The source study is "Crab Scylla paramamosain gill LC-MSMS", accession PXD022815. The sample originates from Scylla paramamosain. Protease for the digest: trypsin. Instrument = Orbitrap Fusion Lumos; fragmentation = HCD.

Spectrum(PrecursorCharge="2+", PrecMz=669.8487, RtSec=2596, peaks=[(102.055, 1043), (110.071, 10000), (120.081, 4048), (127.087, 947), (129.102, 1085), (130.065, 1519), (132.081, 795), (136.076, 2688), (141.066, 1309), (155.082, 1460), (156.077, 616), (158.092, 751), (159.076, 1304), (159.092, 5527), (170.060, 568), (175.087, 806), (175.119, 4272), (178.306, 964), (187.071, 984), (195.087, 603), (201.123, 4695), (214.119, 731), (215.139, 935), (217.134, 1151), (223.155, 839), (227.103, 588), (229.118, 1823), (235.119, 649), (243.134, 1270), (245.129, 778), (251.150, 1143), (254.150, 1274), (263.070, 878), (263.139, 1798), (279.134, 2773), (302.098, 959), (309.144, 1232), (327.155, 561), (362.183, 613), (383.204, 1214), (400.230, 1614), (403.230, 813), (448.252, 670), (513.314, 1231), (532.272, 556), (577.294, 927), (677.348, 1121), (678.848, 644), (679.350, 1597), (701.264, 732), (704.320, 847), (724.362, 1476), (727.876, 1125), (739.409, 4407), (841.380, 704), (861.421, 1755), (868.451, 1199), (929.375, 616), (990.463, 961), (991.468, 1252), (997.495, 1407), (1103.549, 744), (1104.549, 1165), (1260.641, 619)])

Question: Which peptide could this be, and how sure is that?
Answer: DILEEPELPGAR
Posterior probability: 0.99

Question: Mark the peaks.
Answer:
| m/z | ion |
|---|---|
| 102.055 | immonium E |
| 158.092 | y(1)-NH3 |
| 175.119 | y(1) |
| 201.123 | a(2) |
| 229.118 | b(2) |
| 383.204 | y(4)-NH3 |
| 400.230 | y(4) |
| 513.314 | y(5) |
| 739.409 | y(7) |
| 868.451 | y(8) |
| 997.495 | y(9) |

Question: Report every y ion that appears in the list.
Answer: y1, y4, y5, y7, y8 and y9.

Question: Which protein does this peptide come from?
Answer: Alpha-2-macroglobulin (a2m, S6DEP8), residues 869 to 880.

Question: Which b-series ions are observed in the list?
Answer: b2.

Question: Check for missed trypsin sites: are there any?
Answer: Missed cleavages: none.